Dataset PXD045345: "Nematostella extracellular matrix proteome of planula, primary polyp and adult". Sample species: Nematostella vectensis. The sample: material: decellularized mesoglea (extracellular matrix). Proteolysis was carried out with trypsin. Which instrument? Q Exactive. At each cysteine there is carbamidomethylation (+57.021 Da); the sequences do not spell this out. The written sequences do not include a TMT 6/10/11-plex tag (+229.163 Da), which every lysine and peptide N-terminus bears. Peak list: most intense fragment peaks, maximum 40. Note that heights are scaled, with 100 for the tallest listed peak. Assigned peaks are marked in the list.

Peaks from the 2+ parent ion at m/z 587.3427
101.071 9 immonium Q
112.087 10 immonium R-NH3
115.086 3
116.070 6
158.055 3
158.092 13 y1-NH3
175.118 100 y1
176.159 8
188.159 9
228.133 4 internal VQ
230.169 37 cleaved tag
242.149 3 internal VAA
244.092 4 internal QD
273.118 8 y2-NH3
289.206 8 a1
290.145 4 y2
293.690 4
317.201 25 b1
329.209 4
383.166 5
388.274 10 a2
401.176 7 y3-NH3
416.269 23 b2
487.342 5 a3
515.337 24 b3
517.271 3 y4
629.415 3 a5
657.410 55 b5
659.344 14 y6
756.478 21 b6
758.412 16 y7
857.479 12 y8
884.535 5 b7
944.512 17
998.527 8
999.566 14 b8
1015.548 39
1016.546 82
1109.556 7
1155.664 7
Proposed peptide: SVVAAVQDR
Certainty: firm
PTMs: only the fixed ones
Formula: C47[13C]4H89N14[15N]O16
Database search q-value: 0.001
Stretches of unproven order: none